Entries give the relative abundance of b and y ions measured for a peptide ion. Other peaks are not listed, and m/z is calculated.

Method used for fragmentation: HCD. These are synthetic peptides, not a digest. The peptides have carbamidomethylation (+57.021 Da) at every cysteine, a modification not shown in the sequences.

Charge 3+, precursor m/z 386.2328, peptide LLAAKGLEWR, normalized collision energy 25
175.119 3 y1
227.175 11 b2
361.198 14 y2
394.724 33 y6++
430.243 20 y7++
465.761 100 y8++
490.241 6 y3
522.303 51 y9++
603.325 5 y4
660.346 47 y5
788.441 9 y6
859.478 4 y7

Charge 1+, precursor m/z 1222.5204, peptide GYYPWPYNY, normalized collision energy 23
296.124 4 y2
384.155 2 b3
481.208 4 b4
556.240 86 y4
667.287 7 b5
742.320 3 y5
764.340 3 b6
839.372 100 y6
927.404 8 b7
1002.436 18 y7
1041.447 7 b8

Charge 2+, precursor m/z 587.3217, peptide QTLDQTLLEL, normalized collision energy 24
132.102 43 y1
261.145 44 y2
374.229 22 y3
458.225 9 b4
586.283 9 b5
687.331 33 b6
800.415 100 b7
913.499 48 b8
1042.542 24 b9